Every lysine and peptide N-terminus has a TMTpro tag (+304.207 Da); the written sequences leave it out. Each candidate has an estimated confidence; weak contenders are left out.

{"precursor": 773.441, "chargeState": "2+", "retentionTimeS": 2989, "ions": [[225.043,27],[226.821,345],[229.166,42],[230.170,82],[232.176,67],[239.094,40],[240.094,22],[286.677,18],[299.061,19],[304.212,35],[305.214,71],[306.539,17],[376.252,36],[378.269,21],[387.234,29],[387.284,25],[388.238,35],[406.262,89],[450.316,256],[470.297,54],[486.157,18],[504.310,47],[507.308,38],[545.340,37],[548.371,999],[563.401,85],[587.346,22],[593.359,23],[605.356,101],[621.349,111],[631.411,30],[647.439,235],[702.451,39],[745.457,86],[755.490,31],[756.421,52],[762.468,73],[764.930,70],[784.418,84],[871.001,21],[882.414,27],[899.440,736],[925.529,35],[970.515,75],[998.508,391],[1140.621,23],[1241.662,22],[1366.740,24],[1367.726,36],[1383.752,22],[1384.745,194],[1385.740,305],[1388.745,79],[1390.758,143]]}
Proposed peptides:
* TTNYDVPK	secure, 99%
Elemental formula: C57[13C]14H114N12[15N]4O21
Calculated mass: 1544.8696 Da
Backbone bonds with an ion: 6 of 7
Protein match: Flagellar M-ring protein (fliF, Q6MHY0)
Species: Bdellovibrio bacteriovorus
Precursor neutral mass: 1544.867 Da
Order not shown by the fragments: P7-K8
Annotation: y2 = 548.371, b5 = 899.440, b6 = 998.508, y3 = 647.439, b3 = 621.349, b1 = 406.262, b4 = 784.418, a6 = 970.515, y4 = 762.468, whole tag = 305.214, parent-17^2 = 764.930, a4 = 756.421, b2 = 507.308, y5 = 925.529, b5-17 = 882.414, a3 = 593.359, y7 = 1140.621, a1 = 378.269

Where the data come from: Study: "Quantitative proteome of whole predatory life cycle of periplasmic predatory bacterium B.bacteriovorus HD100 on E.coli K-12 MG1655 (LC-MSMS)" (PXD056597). Origin (species): Bdellovibrio bacteriovorus HD100. Sample details: strain: HD100 and K-12 MG1655; material: cell pellet; genotype: wild type; medium: Ca/HEPES buffer. The peptides come from proteins digested with trypsin. The measurements were made on Orbitrap Fusion Lumos.